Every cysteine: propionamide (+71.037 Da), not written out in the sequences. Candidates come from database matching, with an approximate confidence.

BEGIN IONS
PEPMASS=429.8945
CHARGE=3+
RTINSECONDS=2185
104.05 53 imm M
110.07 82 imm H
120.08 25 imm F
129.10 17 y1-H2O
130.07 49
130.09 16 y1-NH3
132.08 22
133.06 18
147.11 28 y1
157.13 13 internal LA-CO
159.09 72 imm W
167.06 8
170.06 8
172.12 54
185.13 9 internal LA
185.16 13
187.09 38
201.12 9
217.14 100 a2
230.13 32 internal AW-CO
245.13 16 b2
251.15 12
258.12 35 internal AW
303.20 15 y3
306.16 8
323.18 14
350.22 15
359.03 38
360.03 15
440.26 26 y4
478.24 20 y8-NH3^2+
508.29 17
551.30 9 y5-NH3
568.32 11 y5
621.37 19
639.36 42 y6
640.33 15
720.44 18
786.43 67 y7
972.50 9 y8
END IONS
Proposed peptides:
1) MLAWFAQHGVK: 99%
PTMs: none
Calculated monoisotopic mass: 1286.6594 Da
Precursor error: +1.8 ppm
Share of listed intensity explained: 64%
Cleavages seen: 8 of 10
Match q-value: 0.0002

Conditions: Digestion: trypsin. Acquisition instrument: Q Exactive.